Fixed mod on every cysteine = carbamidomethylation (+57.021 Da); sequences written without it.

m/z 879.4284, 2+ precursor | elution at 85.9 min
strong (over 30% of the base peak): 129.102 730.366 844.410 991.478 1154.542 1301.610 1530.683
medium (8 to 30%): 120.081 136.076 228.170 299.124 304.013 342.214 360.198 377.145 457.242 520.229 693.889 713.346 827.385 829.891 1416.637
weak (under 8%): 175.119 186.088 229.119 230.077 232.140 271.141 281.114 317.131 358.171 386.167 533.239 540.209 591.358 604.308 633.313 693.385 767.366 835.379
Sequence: VKNDFYFNPICGAGR 0.99
Chemical formula: C79H116N22O22S | Monoisotopic mass: 1756.8355 Da | Precursor mass error: +3.8 ppm | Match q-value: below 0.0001 | Protein match: NADH dehydrogenase subunit G (nuoG, A0AAI8MLV2) | Position in protein: 270-284 | Protein's organism: Helicobacter cinaedi | Observed mass: 1756.842 Da
Fragment assignments: 175.12 [y1]; 232.14 [y2]; 360.20 [y4]; 520.23 [y5]; 633.31 [y6]; 730.37 [y7]; 844.41 [y8]; 991.48 [y9]; 1154.54 [y10]; 1301.61 [y11]; 1416.64 [y12]; 1530.68 [y13]; 829.89 [y14^2]; 228.17 [b2]; 342.21 [b3]; 457.24 [b4]; 604.31 [b5]; 767.37 [b6]; 713.35 [y7-NH3]; 827.39 [y8-NH3]; 186.09 [internal GAG]; 230.08 [internal ND]; 358.17 [internal KND]; 377.15 [internal NDF]; 540.21 [internal NDFY]; 120.08 [imm. F]; 136.08 [imm. Y]

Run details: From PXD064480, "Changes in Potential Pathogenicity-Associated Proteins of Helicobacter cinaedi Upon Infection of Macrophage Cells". The origin of the sample is Helicobacter cinaedi CCUG 18818 = ATCC BAA-847. Experimental condition: strain: ATCC BAA-847. Peptides were generated by digestion with trypsin. Measurements were performed with Q Exactive HF as the instrument.